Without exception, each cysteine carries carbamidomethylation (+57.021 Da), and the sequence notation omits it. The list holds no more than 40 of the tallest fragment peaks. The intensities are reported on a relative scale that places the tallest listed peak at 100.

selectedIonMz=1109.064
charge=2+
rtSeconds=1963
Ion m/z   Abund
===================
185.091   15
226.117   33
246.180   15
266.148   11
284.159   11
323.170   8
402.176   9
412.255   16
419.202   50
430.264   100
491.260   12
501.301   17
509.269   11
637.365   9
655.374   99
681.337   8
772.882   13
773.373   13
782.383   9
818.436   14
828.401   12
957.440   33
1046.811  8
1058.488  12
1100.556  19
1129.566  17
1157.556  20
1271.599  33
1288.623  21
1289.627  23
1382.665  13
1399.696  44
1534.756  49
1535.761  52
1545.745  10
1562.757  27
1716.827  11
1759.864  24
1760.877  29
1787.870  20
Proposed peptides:
1. RFDYVFETVNKYPGAPSVK - near certain
Calculated monoisotopic mass: 2216.1266 Da
Matched intensity: 91%
Bonds covered: 12 of 18
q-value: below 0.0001
Source protein: Beta-lactamase domain protein (Fjoh_2442, A5FH55)
Protein's organism: Flavobacterium johnsoniae
Neutral mass: 2216.113 Da
Assignments: 185.091 is internal-PS; 226.117 is internal-PGA; 246.180 is y2; 266.148 is internal-PSV-H2O; 284.159 is internal-PSV; 323.170 is internal-PGAP; 402.176 is b3-NH3; 412.255 is y4-H2O; 419.202 is b3; 430.264 is y4; 501.301 is y5; 509.269 is internal-PGAPSV; 637.365 is y7-H2O; 655.374 is y7; 681.337 is b5; 772.882 is b12-H2O++; 773.373 is b12-NH3++; 818.436 is y8; 828.401 is b6; 957.440 is b7; 1058.488 is b8; 1100.556 is p-NH3++; 1129.566 is a9; 1157.556 is b9; 1271.599 is b10; 1382.665 is b11-NH3; 1399.696 is b11; 1534.756 is a12; 1535.761 is a12 13C; 1562.757 is b12; 1716.827 is b14; 1759.864 is a15; 1760.877 is a15 13C; 1787.870 is b15

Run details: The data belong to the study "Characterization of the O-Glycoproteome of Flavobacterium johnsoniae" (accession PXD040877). Species: Flavobacterium johnsoniae UW101. Sample conditions: strain: UW101; material: soluble fraction; extract: SDS-PAGE gel bands, trypsin digest. The proteins underwent trypsin digestion. Acquisition instrument: Orbitrap Fusion Lumos.